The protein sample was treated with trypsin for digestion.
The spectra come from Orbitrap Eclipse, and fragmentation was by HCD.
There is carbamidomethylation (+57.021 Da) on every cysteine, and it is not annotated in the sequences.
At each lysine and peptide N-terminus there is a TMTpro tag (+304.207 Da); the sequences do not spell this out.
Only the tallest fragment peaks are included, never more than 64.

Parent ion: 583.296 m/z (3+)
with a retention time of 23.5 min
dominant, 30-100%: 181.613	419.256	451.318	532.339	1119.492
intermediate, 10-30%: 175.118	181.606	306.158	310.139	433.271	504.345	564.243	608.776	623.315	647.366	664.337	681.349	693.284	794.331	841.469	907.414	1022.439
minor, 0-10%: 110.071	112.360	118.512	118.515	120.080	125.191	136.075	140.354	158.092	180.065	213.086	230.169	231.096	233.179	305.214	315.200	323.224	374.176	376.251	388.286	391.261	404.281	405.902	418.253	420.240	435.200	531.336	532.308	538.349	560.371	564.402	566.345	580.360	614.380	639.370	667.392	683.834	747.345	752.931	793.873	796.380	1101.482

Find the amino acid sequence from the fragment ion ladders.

Precursor: m/z 583.296; charge: 3+; neutral mass: 1746.866 Da.

Reading from the C-terminal end, the y series starts at water plus a proton (19.018):
y1 175.118: +156.100 = R
y2 306.158: +131.040 = M
y3 435.200: +129.042 = E
y4 564.243: +129.043 = E
y5 693.284: +129.041 = E
y6 794.331: +101.047 = T
y7 907.414: +113.083 = L/I
y8 1022.439: +115.025 = D
y9 1119.492: +97.053 = P
Gap from the last y ion to MH+: 628.38 = residues not identified by this step

b ladder (N-terminus first), start = proton (1.007):
b1 419.256: +418.249 = N with the terminal +304.21
b2 532.339: +113.083 = L/I
b 841.469: +309.130 = residues not identified by this step

Between the cleavages of b 532.339 and y 1119.492, by the precursor mass: 97.05 = P

This spectrum was matched to NLPPDITEEEMR, which has a computed mass of 1746.878 Da. The ladders do not distinguish L from I.

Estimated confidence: high
Peaks accounted for: 158.092 (y1-NH3); 175.118 (y1); 213.086 (int. PD); 231.096 (int. TE); 305.214 (tag ion); 306.158 (y2); 310.139 (int. PPD); 391.261 (a1); 419.256 (b1); 435.200 (y3); 504.345 (a2); 532.339 (b2); 564.243 (y4); 608.776 (y10 2+); 693.284 (y5); 794.331 (y6); 841.469 (b5); 907.414 (y7); 1022.439 (y8); 1101.482 (y9-H2O); 1119.492 (y9)